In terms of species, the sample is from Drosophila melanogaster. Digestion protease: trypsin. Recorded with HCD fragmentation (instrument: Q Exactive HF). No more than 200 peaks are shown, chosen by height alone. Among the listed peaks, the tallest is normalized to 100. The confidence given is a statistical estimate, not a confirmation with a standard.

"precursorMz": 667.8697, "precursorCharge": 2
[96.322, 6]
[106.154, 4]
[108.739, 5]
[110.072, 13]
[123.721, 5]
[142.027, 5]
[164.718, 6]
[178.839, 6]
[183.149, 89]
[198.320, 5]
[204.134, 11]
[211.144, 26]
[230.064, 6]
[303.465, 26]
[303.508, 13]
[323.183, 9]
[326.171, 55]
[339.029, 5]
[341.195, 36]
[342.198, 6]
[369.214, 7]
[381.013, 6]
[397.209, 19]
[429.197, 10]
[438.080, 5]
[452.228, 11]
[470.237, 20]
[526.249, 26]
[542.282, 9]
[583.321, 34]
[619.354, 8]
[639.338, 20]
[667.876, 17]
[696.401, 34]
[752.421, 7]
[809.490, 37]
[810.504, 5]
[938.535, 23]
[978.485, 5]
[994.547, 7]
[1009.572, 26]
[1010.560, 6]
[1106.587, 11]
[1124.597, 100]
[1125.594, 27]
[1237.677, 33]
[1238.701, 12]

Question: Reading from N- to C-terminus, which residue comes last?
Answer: K, that is, lysine.

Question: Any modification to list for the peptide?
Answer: No.

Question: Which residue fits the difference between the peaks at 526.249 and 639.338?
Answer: For a gap of 113.089, the match is leucine or isoleucine (L/I), with residue mass 113.084.

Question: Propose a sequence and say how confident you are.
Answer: PLDAELIIEHGK - 99%

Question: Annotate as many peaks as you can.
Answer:
y(2) +GK 204.134
y(3) +H 341.195
y(4) +E 470.237
y(5) +I 583.321
y(6) +I 696.401
y(7) +L 809.490
y(8) +E 938.535
y(9) +A 1009.572
y(10) +D 1124.597
y(11) +L 1237.677
y(11)^2 619.354
b(2) +PL 211.144
b(3) +D 326.171
b(4) +A 397.209
b(5) +E 526.249
b(6) +L 639.338
b(7) +I 752.421
b(9) +IE 994.547
y(3)-H2O 323.183
y(4)-H2O 452.228
y(10)-H2O 1106.587
a(2) 183.149
a(4) 369.214
int. LDAE 429.197
H immonium 110.072
y(3) 13C 342.198
y(10) 13C 1125.594